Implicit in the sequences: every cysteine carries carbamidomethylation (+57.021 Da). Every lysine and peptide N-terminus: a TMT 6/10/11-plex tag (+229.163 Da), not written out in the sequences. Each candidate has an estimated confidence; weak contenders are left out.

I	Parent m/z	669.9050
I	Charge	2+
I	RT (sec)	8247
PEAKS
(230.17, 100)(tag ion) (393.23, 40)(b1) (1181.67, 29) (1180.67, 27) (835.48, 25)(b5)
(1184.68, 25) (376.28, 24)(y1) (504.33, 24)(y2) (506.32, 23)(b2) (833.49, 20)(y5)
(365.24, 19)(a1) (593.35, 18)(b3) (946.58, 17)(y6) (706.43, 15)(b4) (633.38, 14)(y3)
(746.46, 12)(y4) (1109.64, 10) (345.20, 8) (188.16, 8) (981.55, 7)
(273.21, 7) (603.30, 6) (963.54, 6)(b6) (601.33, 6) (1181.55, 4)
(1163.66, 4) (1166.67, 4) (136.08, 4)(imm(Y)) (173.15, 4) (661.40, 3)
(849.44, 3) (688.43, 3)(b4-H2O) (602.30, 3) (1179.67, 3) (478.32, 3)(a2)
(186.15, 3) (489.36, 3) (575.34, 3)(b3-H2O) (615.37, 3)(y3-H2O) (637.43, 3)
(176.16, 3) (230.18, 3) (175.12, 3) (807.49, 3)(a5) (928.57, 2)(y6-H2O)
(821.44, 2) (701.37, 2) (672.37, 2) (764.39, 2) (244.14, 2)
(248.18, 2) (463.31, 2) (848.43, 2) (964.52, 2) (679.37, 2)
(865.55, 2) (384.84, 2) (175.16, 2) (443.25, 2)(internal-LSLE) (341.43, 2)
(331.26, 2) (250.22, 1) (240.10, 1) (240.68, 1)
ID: YLSLEQK
Estimated probability: 0.99
Next best: none
Modifications: only the fixed ones; Chemical formula: C56[13C]8H105N11[15N]2O17; Calculated mass: 1337.7960 Da; Precursor mass error: -0.4 ppm; Share of listed intensity explained: 64%; Bond coverage: 6 of 6; Protein match: Early endosome antigen 1 (EEA1, Q15075); Position in protein: 718-724; Measured neutral mass: 1337.795 Da

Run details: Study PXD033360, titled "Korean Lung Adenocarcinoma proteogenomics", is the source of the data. This one is from Homo sapiens. Sample details: material: lung tissue; clinical group: never-smoker lung adenocarcinoma without EGFR or ALK alteration; extract: tryptic peptides, high-pH reversed-phase fraction, global proteome; fraction: 11. The proteins were cleaved with trypsin. Data were collected with HCD fragmentation on Q Exactive.